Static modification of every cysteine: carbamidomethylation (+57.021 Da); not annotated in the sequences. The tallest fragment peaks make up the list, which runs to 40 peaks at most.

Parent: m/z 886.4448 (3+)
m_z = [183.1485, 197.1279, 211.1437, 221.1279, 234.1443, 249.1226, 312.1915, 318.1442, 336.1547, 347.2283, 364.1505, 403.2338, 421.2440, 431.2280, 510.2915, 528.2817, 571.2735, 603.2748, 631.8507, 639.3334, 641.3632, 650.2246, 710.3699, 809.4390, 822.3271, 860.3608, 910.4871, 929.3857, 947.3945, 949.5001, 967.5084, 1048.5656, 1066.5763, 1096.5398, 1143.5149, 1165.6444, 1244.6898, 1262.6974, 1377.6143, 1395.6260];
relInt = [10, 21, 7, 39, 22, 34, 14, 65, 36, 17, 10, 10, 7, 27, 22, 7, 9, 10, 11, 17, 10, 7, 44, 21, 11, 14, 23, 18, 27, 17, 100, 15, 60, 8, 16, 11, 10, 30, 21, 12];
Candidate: TFSLPITGSDSSDSPVVGTVAEYLSK, 99%
Modifications: none
Elemental formula: C117H185N27O43
Calculated mass: 2656.3120 Da
Matched intensity: 86%
Protein match: Putative rho-GTPase-activating protein (CTHT_0029220, G0S834)
Residues: 305-330
Organism: Chaetomium thermophilum
Precursor neutral mass: 2656.313 Da
Order taken from the database: T1-F2, L4-S14, S25-K26
What each peak is: 234.1443 is y2 | 347.2283 is y3 | 510.2915 is y4 | 639.3334 is y5 | 710.3699 is y6 | 809.4390 is y7 | 910.4871 is y8 | 967.5084 is y9 | 1066.5763 is y10 | 1165.6444 is y11 | 1262.6974 is y12 | 631.8507 is y12^2 | 249.1226 is b2 | 336.1547 is b3 | 1395.6260 is b14 | 949.5001 is y9-18 | 1048.5656 is y10-18 | 1244.6898 is y12-18 | 1096.5398 is y22-17^2 | 318.1442 is b3-18 | 431.2280 is b4-18 | 528.2817 is b5-18 | 641.3632 is b6-18 | 1377.6143 is b14-18 | 221.1279 is a2 | 183.1485 is internal-LP-28 | 197.1279 is internal-PV | 211.1437 is internal-LP | 312.1915 is internal-PIT | 364.1505 is internal-AEY | 571.2735 is internal-PITGSD

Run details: Sample from Thermochaetoides thermophila. The sample: material: purified mitochondrial complex I. The protease used was trypsin. Fragmentation by HCD; spectra measured on Orbitrap Fusion Lumos.